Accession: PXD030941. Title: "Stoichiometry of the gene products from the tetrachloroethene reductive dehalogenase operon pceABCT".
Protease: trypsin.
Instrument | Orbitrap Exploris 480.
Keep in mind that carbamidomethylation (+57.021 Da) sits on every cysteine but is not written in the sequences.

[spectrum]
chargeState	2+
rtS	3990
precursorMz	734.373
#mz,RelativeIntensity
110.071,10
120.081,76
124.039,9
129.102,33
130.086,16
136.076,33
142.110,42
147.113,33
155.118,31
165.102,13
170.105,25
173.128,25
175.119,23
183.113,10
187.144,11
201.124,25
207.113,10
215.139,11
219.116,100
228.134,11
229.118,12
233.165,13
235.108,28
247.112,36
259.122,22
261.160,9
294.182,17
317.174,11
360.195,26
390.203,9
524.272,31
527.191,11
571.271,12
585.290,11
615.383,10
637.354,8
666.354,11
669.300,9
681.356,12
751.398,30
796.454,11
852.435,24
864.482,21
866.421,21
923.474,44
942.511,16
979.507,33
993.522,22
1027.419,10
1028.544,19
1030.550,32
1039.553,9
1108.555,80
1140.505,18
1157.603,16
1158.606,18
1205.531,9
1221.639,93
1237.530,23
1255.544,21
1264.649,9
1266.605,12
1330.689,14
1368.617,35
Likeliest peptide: M[Oxidation]VLDEINITEFK (confidence 99%)
Chemical formula: C65H106N14O22S
Monoisotopic mass: 1466.7327 Da
Explained intensity: 43%
Measured neutral mass: 1466.731 Da
Termini: one end was not made by the enzyme
Annotation:
* 219.116 = a2
* 1221.639 = y10
* 1108.555 = y9
* 120.081 = F immonium
* 247.112 = b2
* 147.113 = y1
* 129.102 = y1-H2O
* 524.272 = y4
* 751.398 = y6
* 360.195 = b3
* 993.522 = y8
* 864.482 = y7
* 294.182 = y2
* 130.086 = y1-NH3
* 183.113 = b2-CH4SO
* 637.354 = y5